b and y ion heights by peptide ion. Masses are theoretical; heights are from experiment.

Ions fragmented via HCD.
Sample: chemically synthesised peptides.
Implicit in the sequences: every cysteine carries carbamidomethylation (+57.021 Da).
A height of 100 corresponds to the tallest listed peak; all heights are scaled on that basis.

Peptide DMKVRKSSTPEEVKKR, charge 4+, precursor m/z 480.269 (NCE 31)
175.119	11	y1
265.692	30	y4^2
303.214	11	y2
330.214	11	y5^2
431.309	19	y3
443.261	19	y7^2
474.238	4	b4
482.279	7	y12^3
515.302	41	y13^3
517.277	7	b9^2
530.377	7	y4
558.000	100	y14^3
601.680	7	y15^3
630.324	15	b11^2
659.420	11	y5
694.846	19	b12^2
788.462	4	y6

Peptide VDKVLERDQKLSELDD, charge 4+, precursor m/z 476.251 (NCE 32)
215.103	23	b2
342.700	6	b6^2
343.198	100	b3
442.266	51	b4
555.350	23	b5
563.300	29	y14^3
601.643	74	y15^3
609.802	46	y10^2
674.323	37	y11^2
684.393	11	b6
730.865	74	y12^2
780.399	66	y13^2

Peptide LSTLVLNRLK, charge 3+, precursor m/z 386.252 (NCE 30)
147.113	21	y1
201.123	12	b2
260.197	5	y2
302.171	13	b3
322.216	7	y5^2
371.750	21	y6^2
416.298	5	y3
428.292	24	y7^2
478.816	13	y8^2
514.324	3	b5
522.332	29	y9^2
530.341	40	y4
643.425	100	y5
742.493	83	y6
855.577	21	y7

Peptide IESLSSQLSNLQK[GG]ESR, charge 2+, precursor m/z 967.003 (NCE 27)
175.119	8	y1
243.134	16	b2
262.151	13	y2
330.166	26	b3
391.194	18	y3
443.250	5	b4
530.282	7	b5
633.331	22	y4
658.849	4	y10^2
702.365	6	y11^2
745.373	13	b7
745.882	17	y12^2
761.390	23	y5
802.424	14	y13^2
845.940	32	y14^2
858.457	10	b8
874.474	19	y6
910.461	12	y15^2
945.489	6	b9
988.517	28	y7
1059.532	5	b10
1075.549	100	y8
1172.616	8	b11
1188.633	58	y9
1300.674	4	b12
1316.692	25	y10
1403.724	36	y11
1490.756	45	y12
1542.812	5	b13
1603.840	4	y13
1690.872	6	y14

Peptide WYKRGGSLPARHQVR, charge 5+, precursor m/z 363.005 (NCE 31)
175.119	15	y1
270.156	3	y4^2
274.187	4	y2
288.503	15	y7^3
348.207	4	y5^2
383.725	29	y6^2
402.246	7	y3
418.214	2	b7^2
432.252	100	y7^2
445.257	5	y12^3
487.955	12	y13^3
488.794	1	y8^2
539.305	7	y4
589.331	2	y11^2

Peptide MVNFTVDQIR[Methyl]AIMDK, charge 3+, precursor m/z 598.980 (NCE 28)
147.113	4	y1
231.116	18	b2
262.140	2	y2
345.159	10	b3
393.180	6	y3
494.784	2	y8^2
552.298	5	y9^2
577.301	1	y5
601.832	11	y10^2
652.356	35	y11^2
725.890	32	y12^2
747.418	1	y6
782.911	100	y13^2
832.445	16	y14^2
988.561	2	y8
1103.588	9	y9
1202.656	5	y10
1303.704	6	y11

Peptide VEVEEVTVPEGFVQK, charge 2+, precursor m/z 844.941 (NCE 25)
147.113	1	y1
229.118	22	b2
275.171	2	y2
328.187	10	b3
374.240	3	y3
457.229	11	b4
578.330	4	y5
586.272	19	b5
685.340	10	b6
707.372	1	y6
786.388	9	b7
804.425	100	y7
885.456	5	b8
903.493	18	y8
1004.541	48	y9
1103.609	20	y10
1232.652	13	y11
1361.695	11	y12
1460.763	4	y13

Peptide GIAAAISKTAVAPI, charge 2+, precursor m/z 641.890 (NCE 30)
132.102	2	y1
171.113	2	b2
229.155	100	y2
242.150	7	b3
300.192	10	y3
313.187	6	b4
384.224	11	b5
492.298	1	b11^2
497.308	5	b6
584.340	2	b7
699.440	1	y7
712.435	1	b8
786.472	5	y8
813.483	6	b9
884.520	4	b10
899.556	4	y9
970.593	3	y10
983.588	6	b11
1041.630	1	y11
1054.625	12	b12

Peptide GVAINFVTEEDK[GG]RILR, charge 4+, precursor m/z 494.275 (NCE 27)
157.097	15	b2
175.119	2	y1
228.134	7	b3
400.267	9	y5^2
425.233	3	y9^3
455.261	2	b5
457.780	2	y6^2
507.279	1	y11^3
522.301	6	y7^2
545.293	4	y12^3
582.988	2	y13^3
586.823	13	y8^2
600.660	1	b15^3
602.330	6	b6
606.667	2	y14^3
637.347	100	y9^2
686.881	39	y10^2
760.415	31	y11^2
799.526	1	y5
817.436	81	y12^2

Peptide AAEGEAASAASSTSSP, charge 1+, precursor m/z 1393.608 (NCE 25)
458.188	8	b5
529.225	18	b6
600.262	41	b7
636.284	7	y7
687.294	42	b8
707.321	7	y8
758.332	73	b9
794.353	17	y9
829.369	100	b10
865.390	9	y10
916.401	52	b11
1003.433	22	b12
1104.480	23	b13
1191.512	18	b14
1278.544	54	b15

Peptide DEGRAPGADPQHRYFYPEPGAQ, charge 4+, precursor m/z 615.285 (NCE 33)
147.076	100	y1
218.114	18	y2
245.077	3	b2
275.135	2	y3
372.188	17	y4
435.191	2	b9^2
458.199	3	b4
463.220	2	b13^3
517.575	4	b14^3
529.237	4	b5
566.597	14	b15^3
598.283	1	y6
611.617	13	y16^3
620.952	27	b16^3
653.303	6	b17^3
694.327	4	b13^2
696.317	30	b18^3
728.668	4	b19^3
738.687	1	y20^3
747.675	10	b20^3
754.348	6	b8
771.354	1	b21^3
775.858	4	b14^2
849.393	16	b15^2
869.375	53	b9
916.921	16	y16^2
930.924	42	b16^2
1043.972	28	b18^2
1094.486	1	b11
1121.009	2	b20^2

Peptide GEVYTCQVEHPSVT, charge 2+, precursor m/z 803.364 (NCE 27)
110.071	2	Imm-H
120.066	3	y1
187.071	71	b2
219.134	6	y2
286.140	100	b3
403.219	45	y4
449.203	14	b4
528.743	10	y9^2
540.278	27	y5
550.251	16	b5
579.266	10	y10^2
660.798	20	y11^2
669.320	23	y6
694.301	3	b12^2
710.332	8	y12^2
743.835	2	b13^2
768.389	26	y7
838.340	6	b7
896.447	17	y8
937.408	10	b8
1056.478	53	y9
1066.451	3	b9
1157.526	80	y10
1203.510	10	b10
1320.589	41	y11
1387.595	2	b12
1419.657	5	y12

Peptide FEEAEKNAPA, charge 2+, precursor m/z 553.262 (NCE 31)
187.108	100	y2
258.145	8	y3
277.118	62	b2
372.188	5	y4
406.161	11	b3
477.198	6	b4
500.283	7	y5
606.241	4	b5
629.325	4	y6
700.362	16	y7
829.405	31	y8
848.378	6	b7
919.416	27	b8
958.448	6	y9